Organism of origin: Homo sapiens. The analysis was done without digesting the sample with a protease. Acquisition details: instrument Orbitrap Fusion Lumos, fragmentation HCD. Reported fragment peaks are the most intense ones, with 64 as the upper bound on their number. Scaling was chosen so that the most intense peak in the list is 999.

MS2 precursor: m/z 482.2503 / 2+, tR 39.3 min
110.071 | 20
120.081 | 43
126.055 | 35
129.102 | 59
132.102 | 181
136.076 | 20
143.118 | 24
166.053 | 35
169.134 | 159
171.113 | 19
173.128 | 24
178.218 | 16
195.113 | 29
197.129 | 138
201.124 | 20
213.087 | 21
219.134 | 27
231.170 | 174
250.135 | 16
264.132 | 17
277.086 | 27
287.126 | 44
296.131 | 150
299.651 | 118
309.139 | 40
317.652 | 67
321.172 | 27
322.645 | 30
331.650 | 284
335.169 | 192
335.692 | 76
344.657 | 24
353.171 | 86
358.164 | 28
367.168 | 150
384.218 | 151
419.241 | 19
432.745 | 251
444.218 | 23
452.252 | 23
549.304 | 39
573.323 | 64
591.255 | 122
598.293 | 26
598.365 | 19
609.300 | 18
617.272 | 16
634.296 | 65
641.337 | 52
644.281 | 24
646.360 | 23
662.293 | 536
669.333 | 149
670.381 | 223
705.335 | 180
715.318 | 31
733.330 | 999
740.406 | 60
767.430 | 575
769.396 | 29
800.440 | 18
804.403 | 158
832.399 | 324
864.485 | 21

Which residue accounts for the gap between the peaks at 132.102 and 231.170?
The separation is 99.068, consistent with valine (V) at residue mass 99.068.

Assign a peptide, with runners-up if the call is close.
1. ERSAM[Oxidation]AAVL [99%]

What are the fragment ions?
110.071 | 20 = n/a
120.081 | 43 = n/a
126.055 | 35 = n/a
129.102 | 59 = n/a
132.102 | 181 = y1
136.076 | 20 = n/a
143.118 | 24 = internal-AV-CO
166.053 | 35 = n/a
169.134 | 159 = n/a
171.113 | 19 = internal-AV
173.128 | 24 = n/a
178.218 | 16 = n/a
195.113 | 29 = n/a
197.129 | 138 = n/a
201.124 | 20 = n/a
213.087 | 21 = n/a
219.134 | 27 = n/a
231.170 | 174 = y2
250.135 | 16 = n/a
264.132 | 17 = n/a
277.086 | 27 = n/a
287.126 | 44 = b5-H2O 2+
296.131 | 150 = b5 2+
299.651 | 118 = n/a
309.139 | 40 = n/a
317.652 | 67 = n/a
321.172 | 27 = n/a
322.645 | 30 = b6-H2O 2+
331.650 | 284 = b6 2+
335.169 | 192 = n/a
335.692 | 76 = n/a
344.657 | 24 = n/a
353.171 | 86 = n/a
358.164 | 28 = b7-H2O 2+
367.168 | 150 = b7 2+
384.218 | 151 = n/a
419.241 | 19 = n/a
432.745 | 251 = n/a
444.218 | 23 = b4
452.252 | 23 = n/a
549.304 | 39 = n/a
573.323 | 64 = n/a
591.255 | 122 = b5
598.293 | 26 = b6-CH4SO
598.365 | 19 = n/a
609.300 | 18 = n/a
617.272 | 16 = n/a
634.296 | 65 = a6
641.337 | 52 = n/a
644.281 | 24 = b6-H2O
646.360 | 23 = n/a
662.293 | 536 = b6
669.333 | 149 = b7-CH4SO
670.381 | 223 = n/a
705.335 | 180 = a7
715.318 | 31 = b7-H2O
733.330 | 999 = b7
740.406 | 60 = n/a
767.430 | 575 = n/a
769.396 | 29 = n/a
800.440 | 18 = n/a
804.403 | 158 = a8
832.399 | 324 = b8
864.485 | 21 = n/a
Likely also present: VPPPPEKSL [z=2] - b2 197.129, y2 219.134, y5 573.323, y6 670.381, y7 767.430, y8 864.485